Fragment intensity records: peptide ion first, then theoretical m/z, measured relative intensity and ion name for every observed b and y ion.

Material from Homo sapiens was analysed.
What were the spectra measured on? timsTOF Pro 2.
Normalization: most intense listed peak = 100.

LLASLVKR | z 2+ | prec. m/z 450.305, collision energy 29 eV
BEGIN PEAKS
303.214(25) y2
402.282(19) y3
515.366(23) y4
602.398(40) y5
673.436(100) y6
786.520(20) y7
END PEAKS

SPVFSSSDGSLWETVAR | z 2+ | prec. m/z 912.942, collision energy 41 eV
BEGIN PEAKS
518.261(100) b5
575.315(72) y5
807.352(14) b8
874.478(37) y7
1018.532(58) y9
1133.559(41) y10
1220.591(59) y11
1307.623(29) y12
1379.611(10) b13
END PEAKS

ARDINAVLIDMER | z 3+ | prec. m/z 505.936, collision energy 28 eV
BEGIN PEAKS
550.229(68) y4
641.337(98) b6
663.313(85) y5
740.405(66) b7
776.397(59) y6
853.489(100) b8
END PEAKS

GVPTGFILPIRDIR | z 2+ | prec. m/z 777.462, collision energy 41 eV
BEGIN PEAKS
288.203(13) y2
403.230(12) y3
412.219(64) b5
559.287(64) b6
769.468(57) y6
1199.726(38) y10
1266.720(100) b12
END PEAKS

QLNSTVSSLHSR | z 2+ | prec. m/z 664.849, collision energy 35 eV
BEGIN PEAKS
512.294(97) y4
686.358(100) y6
817.405(86) b8
886.474(78) y8
973.506(72) y9
1087.549(72) y10
END PEAKS

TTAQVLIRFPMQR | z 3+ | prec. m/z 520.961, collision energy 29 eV
BEGIN PEAKS
402.198(52) b4
530.808(67) y8^2
580.342(100) y9^2
644.371(61) y10^2
678.339(76) y5
679.890(65) y11^2
END PEAKS

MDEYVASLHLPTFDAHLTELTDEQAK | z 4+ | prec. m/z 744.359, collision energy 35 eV
BEGIN PEAKS
247.075(75) b2
376.117(61) b3
475.251(81) y4
678.344(100) y12^2
679.326(84) b12^2
804.410(75) y7
908.442(84) y16^2
933.452(52) y8
1034.500(49) y9
1147.584(6) y10
END PEAKS

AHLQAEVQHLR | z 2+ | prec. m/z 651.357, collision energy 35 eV
BEGIN PEAKS
322.187(52) b3
425.262(11) y3
450.246(100) b4
749.394(42) b7
852.469(40) y7
980.527(32) y8
1093.611(35) y9
END PEAKS

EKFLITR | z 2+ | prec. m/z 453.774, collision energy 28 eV
BEGIN PEAKS
276.167(39) y2
389.251(21) y3
405.213(35) b3
502.335(83) y4
518.297(33) b4
631.381(100) b5
END PEAKS

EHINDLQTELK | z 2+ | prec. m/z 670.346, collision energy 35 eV
BEGIN PEAKS
267.109(100) b2
490.287(73) y4
731.430(52) y6
960.500(47) y8
1073.584(44) y9
1080.496(63) b9
END PEAKS

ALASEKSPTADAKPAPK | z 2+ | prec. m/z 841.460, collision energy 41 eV
BEGIN PEAKS
244.166(59) y2
412.255(100) y4
472.240(84) b5
540.350(70) y5
885.468(21) b9
995.552(100) y10
1082.584(86) y11
1142.569(68) b12
END PEAKS

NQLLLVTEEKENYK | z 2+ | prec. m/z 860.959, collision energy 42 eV
BEGIN PEAKS
310.176(40) y2
356.193(50) b3
469.277(100) b4
582.361(50) b5
681.429(12) b6
810.399(31) y6
939.442(15) y7
1040.490(34) y8
1040.562(25) b9
1139.558(16) y9
1252.642(27) y10
1365.726(33) y11
END PEAKS

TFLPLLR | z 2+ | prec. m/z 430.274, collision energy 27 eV
BEGIN PEAKS
401.287(90) y3
498.340(86) y4
572.344(88) b5
611.424(30) y5
758.492(100) y6
END PEAKS

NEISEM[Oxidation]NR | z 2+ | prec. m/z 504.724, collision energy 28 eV
BEGIN PEAKS
244.093(85) b2
357.177(45) b3
565.240(50) y4
652.272(100) y5
765.356(88) y6
END PEAKS